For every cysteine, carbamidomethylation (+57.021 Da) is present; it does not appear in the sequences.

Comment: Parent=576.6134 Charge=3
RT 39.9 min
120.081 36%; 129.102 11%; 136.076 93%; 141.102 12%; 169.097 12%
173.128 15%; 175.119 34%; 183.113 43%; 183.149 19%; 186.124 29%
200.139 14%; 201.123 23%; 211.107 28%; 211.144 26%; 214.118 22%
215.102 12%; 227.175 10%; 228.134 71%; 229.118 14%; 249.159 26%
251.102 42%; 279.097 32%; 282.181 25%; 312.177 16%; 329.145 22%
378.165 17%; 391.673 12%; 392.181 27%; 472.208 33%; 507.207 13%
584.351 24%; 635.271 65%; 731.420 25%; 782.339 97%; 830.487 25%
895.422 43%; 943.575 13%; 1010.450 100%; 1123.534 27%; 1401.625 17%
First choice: LNVDYIDIFYCHR
Chance of being right: 0.99
Other candidates: none found
Mods: only the fixed ones; Elemental formula: C79H114N20O22S; Theoretical neutral mass: 1726.8137 Da; Precursor error: +2.7 ppm; Bond coverage: 10 of 12; Neutral mass: 1726.818 Da
Labelled peaks: immonium F 120.081 | immonium Y 136.076 | y1 175.119 | int. NV-28 186.124 | a2 200.139 | int. ID-28 201.123 | b2-17 211.107 | int. NV 214.118 | int. VD 215.102 | b2 228.134 | int. ID 229.118 | int. DY-28 251.102 | int. DY 279.097 | y2 312.177 | int. NVD 329.145 | int. VDY 378.165 | y5^2+ 391.673 | int. DYI 392.181 | y3 472.208 | int. DYID 507.207 | y4 635.271 | y5 782.339 | y6 895.422 | y7 1010.450 | y8 1123.534 | y10 1401.625

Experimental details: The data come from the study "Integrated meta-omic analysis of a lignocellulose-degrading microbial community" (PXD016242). Sample details: organism: SEM1b microbial consortium (Ruminiclostridium thermocellum, Coprothermobacter proteolyticus, Methanothermobacter thermautotrophicus and others); material: cells from culture; medium: spruce cellulose medium; time: 13 h. Digestion enzyme: trypsin. The measurements used Q Exactive as the mass spectrometer and HCD for fragmentation.